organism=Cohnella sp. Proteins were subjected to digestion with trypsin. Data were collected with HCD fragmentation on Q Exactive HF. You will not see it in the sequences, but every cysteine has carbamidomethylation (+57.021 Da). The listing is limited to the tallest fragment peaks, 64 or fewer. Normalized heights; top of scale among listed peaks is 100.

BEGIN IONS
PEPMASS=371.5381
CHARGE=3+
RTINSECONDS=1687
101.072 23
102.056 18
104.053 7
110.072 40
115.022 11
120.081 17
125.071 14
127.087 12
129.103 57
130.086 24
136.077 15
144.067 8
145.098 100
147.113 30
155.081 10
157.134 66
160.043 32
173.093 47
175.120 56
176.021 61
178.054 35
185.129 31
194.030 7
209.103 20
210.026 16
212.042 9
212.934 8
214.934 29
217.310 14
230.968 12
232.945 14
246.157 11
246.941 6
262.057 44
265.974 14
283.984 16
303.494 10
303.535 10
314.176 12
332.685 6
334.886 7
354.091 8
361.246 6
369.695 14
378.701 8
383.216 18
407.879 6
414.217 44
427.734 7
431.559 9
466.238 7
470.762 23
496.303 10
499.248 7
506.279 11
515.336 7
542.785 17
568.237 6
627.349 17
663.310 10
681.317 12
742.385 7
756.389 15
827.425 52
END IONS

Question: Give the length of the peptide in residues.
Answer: A total of 10 residues.

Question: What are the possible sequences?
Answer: TAIAEHETLK, probability 0.99

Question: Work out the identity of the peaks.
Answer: 147.113 is y1 | 361.246 is y3 | 627.349 is y5 | 314.176 is y5^2+ | 756.389 is y6 | 378.701 is y6^2+ | 827.425 is y7 | 414.217 is y7^2+ | 470.762 is y8^2+ | 506.279 is y9^2+ | 173.093 is b2 | 129.103 is y1-18 | 130.086 is y1-17 | 369.695 is y6-18^2+ | 155.081 is b2-18 | 145.098 is a2 | 102.056 is Imm-E | 110.072 is Imm-H

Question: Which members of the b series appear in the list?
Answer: b2.

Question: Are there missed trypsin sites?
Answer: None.